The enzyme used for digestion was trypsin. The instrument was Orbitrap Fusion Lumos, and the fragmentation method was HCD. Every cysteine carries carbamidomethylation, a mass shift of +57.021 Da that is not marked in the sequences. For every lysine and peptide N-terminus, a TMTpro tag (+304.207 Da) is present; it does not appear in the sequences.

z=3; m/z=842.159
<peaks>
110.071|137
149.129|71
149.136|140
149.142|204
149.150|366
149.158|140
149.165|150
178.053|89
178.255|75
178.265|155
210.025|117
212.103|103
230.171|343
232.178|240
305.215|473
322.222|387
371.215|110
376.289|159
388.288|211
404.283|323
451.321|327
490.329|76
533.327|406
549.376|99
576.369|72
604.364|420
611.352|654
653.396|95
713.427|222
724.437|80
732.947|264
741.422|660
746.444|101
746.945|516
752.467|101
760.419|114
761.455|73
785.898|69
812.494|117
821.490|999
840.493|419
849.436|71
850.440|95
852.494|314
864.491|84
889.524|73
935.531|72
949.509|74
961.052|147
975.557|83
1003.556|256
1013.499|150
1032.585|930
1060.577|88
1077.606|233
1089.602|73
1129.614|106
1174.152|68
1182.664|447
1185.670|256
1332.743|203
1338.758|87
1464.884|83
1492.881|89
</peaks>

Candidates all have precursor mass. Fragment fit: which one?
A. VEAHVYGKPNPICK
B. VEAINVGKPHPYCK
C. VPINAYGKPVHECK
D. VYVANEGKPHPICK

Final answer: A, VEAHVYGKPNPICK. How many b and y ions does each candidate match? 21 for A, 6 for B, 3 for C and 6 for D.

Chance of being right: 99%
Matched peaks: 451.321: y1 | 611.352: y2 | 724.437: y3 | 821.490: y4 | 935.531: y5 | 1032.585: y6 | 1464.884: y7 | 732.947: y7^2 | 761.455: y8^2 | 961.052: y11^2 | 404.283: b1 | 533.327: b2 | 604.364: b3 | 741.422: b4 | 371.215: b4^2 | 840.493: b5 | 1003.556: b6 | 1060.577: b7 | 1492.881: b8 | 746.945: b8^2 | 852.494: b10^2 | 376.289: a1 | 576.369: a3 | 713.427: a4 | 812.494: a5 | 975.557: a6 | 212.103: int. PN | 490.329: int. GK | 653.396: int. YGK | 752.467: int. VYGK | 110.071: immonium H | 305.215: tag ion